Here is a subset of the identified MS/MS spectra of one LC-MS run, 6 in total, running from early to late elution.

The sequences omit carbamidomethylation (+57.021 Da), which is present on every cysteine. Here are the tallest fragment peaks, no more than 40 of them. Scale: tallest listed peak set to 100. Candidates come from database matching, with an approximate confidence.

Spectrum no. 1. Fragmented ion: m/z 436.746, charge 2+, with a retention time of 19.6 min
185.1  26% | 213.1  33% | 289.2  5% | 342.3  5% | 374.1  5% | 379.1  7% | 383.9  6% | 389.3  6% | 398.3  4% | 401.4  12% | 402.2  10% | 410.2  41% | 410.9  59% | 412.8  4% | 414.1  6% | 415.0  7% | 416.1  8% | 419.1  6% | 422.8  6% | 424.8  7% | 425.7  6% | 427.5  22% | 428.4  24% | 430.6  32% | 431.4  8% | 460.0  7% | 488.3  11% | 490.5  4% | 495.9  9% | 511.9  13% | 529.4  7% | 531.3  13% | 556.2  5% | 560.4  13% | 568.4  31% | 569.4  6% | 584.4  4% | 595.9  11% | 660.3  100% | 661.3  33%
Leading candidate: IVEELNR (prob. 98%)
Modified residues: none
Elemental formula: C37H65N11O13
Calculated mass: 871.4763 Da
Cleavages seen: 3 of 6
Assigned peaks:
185.1  26% [a2] | 213.1  33% [b2] | 289.2  5% [y2] | 342.3  5% [b3] | 374.1  5% [?] | 379.1  7% [?] | 383.9  6% [?] | 389.3  6% [?] | 398.3  4% [?] | 401.4  12% [?] | 402.2  10% [?] | 410.2  41% [?] | 410.9  59% [?] | 412.8  4% [?] | 414.1  6% [?] | 415.0  7% [?] | 416.1  8% [?] | 419.1  6% [?] | 422.8  6% [?] | 424.8  7% [?] | 425.7  6% [?] | 427.5  22% [precursor-H2O^2+] | 428.4  24% [?] | 430.6  32% [?] | 431.4  8% [?] | 460.0  7% [?] | 488.3  11% [?] | 490.5  4% [?] | 495.9  9% [?] | 511.9  13% [?] | 529.4  7% [?] | 531.3  13% [y4] | 556.2  5% [?] | 560.4  13% [?] | 568.4  31% [?] | 569.4  6% [?] | 584.4  4% [b5] | 595.9  11% [?] | 660.3  100% [y5] | 661.3  33% [y5 13C]

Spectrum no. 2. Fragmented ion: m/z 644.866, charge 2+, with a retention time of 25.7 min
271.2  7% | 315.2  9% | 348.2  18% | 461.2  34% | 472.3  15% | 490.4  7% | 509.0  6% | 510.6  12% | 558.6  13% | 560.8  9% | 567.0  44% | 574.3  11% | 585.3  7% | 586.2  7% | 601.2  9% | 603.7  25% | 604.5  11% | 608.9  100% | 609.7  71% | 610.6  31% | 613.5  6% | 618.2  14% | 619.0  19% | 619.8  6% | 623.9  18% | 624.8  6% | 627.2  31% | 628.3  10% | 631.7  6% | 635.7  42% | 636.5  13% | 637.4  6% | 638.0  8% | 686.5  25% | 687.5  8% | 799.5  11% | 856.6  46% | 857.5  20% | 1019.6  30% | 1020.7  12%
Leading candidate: GVIYGLTLSHTK (prob. 99%)
Modified residues: none
Elemental formula: C59H97N15O17
Calculated mass: 1287.7187 Da
Cleavages seen: 5 of 11
Assigned peaks:
271.2  7% [?] | 315.2  9% [?] | 348.2  18% [?] | 461.2  34% [?] | 472.3  15% [y4 or b5-H2O] | 490.4  7% [b5] | 509.0  6% [?] | 510.6  12% [y9^2+] | 558.6  13% [?] | 560.8  9% [?] | 567.0  44% [y10^2+] | 574.3  11% [?] | 585.3  7% [?] | 586.2  7% [?] | 601.2  9% [?] | 603.7  25% [?] | 604.5  11% [?] | 608.9  100% [?] | 609.7  71% [?] | 610.6  31% [?] | 613.5  6% [?] | 618.2  14% [?] | 619.0  19% [?] | 619.8  6% [?] | 623.9  18% [?] | 624.8  6% [?] | 627.2  31% [?] | 628.3  10% [?] | 631.7  6% [?] | 635.7  42% [precursor-H2O^2+] | 636.5  13% [?] | 637.4  6% [?] | 638.0  8% [?] | 686.5  25% [y6] | 687.5  8% [?] | 799.5  11% [y7] | 856.6  46% [y8] | 857.5  20% [y8 13C] | 1019.6  30% [y9] | 1020.7  12% [y9 13C]

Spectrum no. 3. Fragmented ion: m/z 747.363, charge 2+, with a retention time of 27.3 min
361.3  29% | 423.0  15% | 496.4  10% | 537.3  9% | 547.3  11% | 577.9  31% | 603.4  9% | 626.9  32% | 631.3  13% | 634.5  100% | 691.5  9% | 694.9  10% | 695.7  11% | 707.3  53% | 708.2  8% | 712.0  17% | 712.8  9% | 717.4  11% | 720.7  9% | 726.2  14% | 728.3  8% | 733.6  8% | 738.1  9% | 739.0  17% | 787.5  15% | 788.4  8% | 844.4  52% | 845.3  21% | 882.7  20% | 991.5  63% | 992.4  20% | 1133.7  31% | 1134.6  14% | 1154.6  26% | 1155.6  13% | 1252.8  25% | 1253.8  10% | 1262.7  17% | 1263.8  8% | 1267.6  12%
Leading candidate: LILYFHCADEGR (prob. 99%)
Modified residues: only the fixed ones
Elemental formula: C67H100N18O19S
Calculated mass: 1492.7133 Da
Cleavages seen: 8 of 11
Assigned peaks:
361.3  29% [y3] | 423.0  15% [y7^2+] | 496.4  10% [y8^2+] | 537.3  9% [?] | 547.3  11% [y5] | 577.9  31% [y9^2+] | 603.4  9% [?] | 626.9  32% [?] | 631.3  13% [?] | 634.5  100% [y10^2+] | 691.5  9% [?] | 694.9  10% [?] | 695.7  11% [?] | 707.3  53% [y6] | 708.2  8% [y6 13C] | 712.0  17% [?] | 712.8  9% [?] | 717.4  11% [?] | 720.7  9% [?] | 726.2  14% [?] | 728.3  8% [?] | 733.6  8% [?] | 738.1  9% [?] | 739.0  17% [?] | 787.5  15% [b6] | 788.4  8% [b6 13C] | 844.4  52% [y7] | 845.3  21% [y7 13C] | 882.7  20% [?] | 991.5  63% [y8] | 992.4  20% [y8 13C] | 1133.7  31% [b9] | 1134.6  14% [b9 13C] | 1154.6  26% [y9] | 1155.6  13% [y9 13C] | 1252.8  25% [?] | 1253.8  10% [?] | 1262.7  17% [b10] | 1263.8  8% [b10 13C] | 1267.6  12% [y10]

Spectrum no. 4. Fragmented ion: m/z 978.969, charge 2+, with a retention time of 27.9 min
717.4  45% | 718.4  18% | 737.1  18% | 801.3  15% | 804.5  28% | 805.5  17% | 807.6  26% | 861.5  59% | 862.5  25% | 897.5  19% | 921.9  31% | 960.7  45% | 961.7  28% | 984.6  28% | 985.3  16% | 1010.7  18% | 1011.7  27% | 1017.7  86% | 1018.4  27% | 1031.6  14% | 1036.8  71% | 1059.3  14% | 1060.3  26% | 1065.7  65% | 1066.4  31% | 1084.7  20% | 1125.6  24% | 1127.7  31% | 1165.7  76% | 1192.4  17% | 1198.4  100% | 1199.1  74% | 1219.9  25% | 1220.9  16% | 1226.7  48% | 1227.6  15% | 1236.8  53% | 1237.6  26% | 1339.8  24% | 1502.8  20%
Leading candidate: YYQYLTDLQDQHIEK (prob. 90%)
Modified residues: none
Elemental formula: C89H129N21O29
Calculated mass: 1955.9265 Da
Cleavages seen: 6 of 14
Assigned peaks:
717.4  45% [?] | 718.4  18% [?] | 737.1  18% [?] | 801.3  15% [?] | 804.5  28% [a6] | 805.5  17% [?] | 807.6  26% [?] | 861.5  59% [?] | 862.5  25% [?] | 897.5  19% [y7] | 921.9  31% [?] | 960.7  45% [?] | 961.7  28% [?] | 984.6  28% [?] | 985.3  16% [?] | 1010.7  18% [y8] | 1011.7  27% [?] | 1017.7  86% [?] | 1018.4  27% [?] | 1031.6  14% [?] | 1036.8  71% [?] | 1059.3  14% [?] | 1060.3  26% [b8] | 1065.7  65% [?] | 1066.4  31% [?] | 1084.7  20% [?] | 1125.6  24% [y9] | 1127.7  31% [?] | 1165.7  76% [?] | 1192.4  17% [?] | 1198.4  100% [?] | 1199.1  74% [?] | 1219.9  25% [?] | 1220.9  16% [?] | 1226.7  48% [y10] | 1227.6  15% [y10 13C] | 1236.8  53% [?] | 1237.6  26% [?] | 1339.8  24% [y11] | 1502.8  20% [y12]

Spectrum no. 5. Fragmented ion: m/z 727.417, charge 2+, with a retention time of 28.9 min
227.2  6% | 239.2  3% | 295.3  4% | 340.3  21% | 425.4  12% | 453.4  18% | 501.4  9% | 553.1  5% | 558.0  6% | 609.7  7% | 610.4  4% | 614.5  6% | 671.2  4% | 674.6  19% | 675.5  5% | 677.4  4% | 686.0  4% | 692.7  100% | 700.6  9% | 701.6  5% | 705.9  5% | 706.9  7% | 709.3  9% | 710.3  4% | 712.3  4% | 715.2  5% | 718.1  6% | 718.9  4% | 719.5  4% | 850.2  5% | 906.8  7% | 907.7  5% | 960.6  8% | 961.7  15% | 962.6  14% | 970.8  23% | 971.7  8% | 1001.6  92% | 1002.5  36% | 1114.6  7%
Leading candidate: ILLIPVQDGQTEK (prob. 90%)
Modified residues: none
Elemental formula: C65H112N16O21
Calculated mass: 1452.8188 Da
Cleavages seen: 4 of 12
Assigned peaks:
227.2  6% [b2] | 239.2  3% [?] | 295.3  4% [?] | 340.3  21% [b3] | 425.4  12% [a4] | 453.4  18% [b4] | 501.4  9% [y9^2+] | 553.1  5% [?] | 558.0  6% [y10^2+] | 609.7  7% [?] | 610.4  4% [?] | 614.5  6% [y11^2+] | 671.2  4% [?] | 674.6  19% [?] | 675.5  5% [?] | 677.4  4% [y6] | 686.0  4% [?] | 692.7  100% [?] | 700.6  9% [?] | 701.6  5% [?] | 705.9  5% [?] | 706.9  7% [?] | 709.3  9% [?] | 710.3  4% [?] | 712.3  4% [?] | 715.2  5% [?] | 718.1  6% [?] | 718.9  4% [?] | 719.5  4% [?] | 850.2  5% [?] | 906.8  7% [?] | 907.7  5% [?] | 960.6  8% [?] | 961.7  15% [?] | 962.6  14% [?] | 970.8  23% [?] | 971.7  8% [?] | 1001.6  92% [y9] | 1002.5  36% [y9 13C] | 1114.6  7% [y10]

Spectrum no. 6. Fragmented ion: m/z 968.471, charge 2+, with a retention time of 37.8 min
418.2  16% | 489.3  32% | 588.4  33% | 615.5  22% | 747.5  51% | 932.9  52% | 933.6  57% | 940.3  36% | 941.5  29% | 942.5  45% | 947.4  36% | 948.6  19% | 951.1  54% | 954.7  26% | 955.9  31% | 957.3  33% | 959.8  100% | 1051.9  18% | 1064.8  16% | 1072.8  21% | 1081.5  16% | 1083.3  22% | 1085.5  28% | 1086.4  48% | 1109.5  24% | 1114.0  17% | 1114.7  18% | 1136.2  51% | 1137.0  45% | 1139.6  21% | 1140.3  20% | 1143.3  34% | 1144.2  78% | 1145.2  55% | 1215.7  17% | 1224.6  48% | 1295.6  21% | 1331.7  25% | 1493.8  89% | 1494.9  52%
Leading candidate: QEGQPTADFFNIVAWGR (prob. 90%)
Modified residues: none
Elemental formula: C88H126N24O26
Calculated mass: 1934.9275 Da
Cleavages seen: 7 of 16
Assigned peaks:
418.2  16% [y3] | 489.3  32% [y4] | 588.4  33% [y5] | 615.5  22% [?] | 747.5  51% [y13^2+] | 932.9  52% [?] | 933.6  57% [?] | 940.3  36% [?] | 941.5  29% [?] | 942.5  45% [?] | 947.4  36% [?] | 948.6  19% [?] | 951.1  54% [?] | 954.7  26% [?] | 955.9  31% [?] | 957.3  33% [?] | 959.8  100% [precursor-H2O^2+] | 1051.9  18% [?] | 1064.8  16% [?] | 1072.8  21% [?] | 1081.5  16% [?] | 1083.3  22% [?] | 1085.5  28% [?] | 1086.4  48% [?] | 1109.5  24% [y9] | 1114.0  17% [?] | 1114.7  18% [?] | 1136.2  51% [?] | 1137.0  45% [?] | 1139.6  21% [?] | 1140.3  20% [?] | 1143.3  34% [?] | 1144.2  78% [?] | 1145.2  55% [?] | 1215.7  17% [?] | 1224.6  48% [y10] | 1295.6  21% [y11] | 1331.7  25% [b12-NH3] | 1493.8  89% [y13] | 1494.9  52% [y13 13C]

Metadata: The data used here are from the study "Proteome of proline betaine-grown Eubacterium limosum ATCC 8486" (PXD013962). The sample was obtained from Eubacterium limosum. The study asks which enzymes let the human gut acetogen Eubacterium limosum demethylate proline betaine to N-methyl proline. Cells grown on defined medium with proline betaine were profiled by proteomics, and the proteomes were compared with lactate-grown cells to find the proline betaine:tetrahydrofolate methyltransferase system. Conditions of this sample: strain: ATCC 8486; material: cells; medium: defined medium with 50 mM proline betaine; treatment: growth substrate proline betaine. Enzyme: trypsin. The instrument was Orbitrap Fusion. Fragment tolerance: 0.5 m/z.